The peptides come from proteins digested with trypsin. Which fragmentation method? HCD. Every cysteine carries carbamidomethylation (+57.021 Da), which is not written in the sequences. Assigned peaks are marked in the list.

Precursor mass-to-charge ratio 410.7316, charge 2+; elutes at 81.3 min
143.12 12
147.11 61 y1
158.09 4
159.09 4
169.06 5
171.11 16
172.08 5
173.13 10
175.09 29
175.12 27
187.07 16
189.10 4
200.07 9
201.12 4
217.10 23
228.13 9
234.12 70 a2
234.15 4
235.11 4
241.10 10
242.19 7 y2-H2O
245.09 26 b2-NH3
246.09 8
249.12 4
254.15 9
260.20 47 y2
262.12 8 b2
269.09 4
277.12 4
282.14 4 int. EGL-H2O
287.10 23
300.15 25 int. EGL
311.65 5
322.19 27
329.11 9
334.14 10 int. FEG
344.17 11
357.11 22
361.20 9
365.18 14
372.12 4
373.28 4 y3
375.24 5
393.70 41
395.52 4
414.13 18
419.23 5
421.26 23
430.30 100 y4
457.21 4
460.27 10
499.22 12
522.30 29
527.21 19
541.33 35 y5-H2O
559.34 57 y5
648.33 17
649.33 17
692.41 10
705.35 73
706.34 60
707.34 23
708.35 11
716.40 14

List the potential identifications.
#1 NFEGLIK (98%)
Likely also present: LGGMVWR, charge 2, m/z 409.72; its peaks: b2 171.11, y1 175.12, b3 228.13, y2 361.20, y3 460.27, y5 648.33, y6 705.35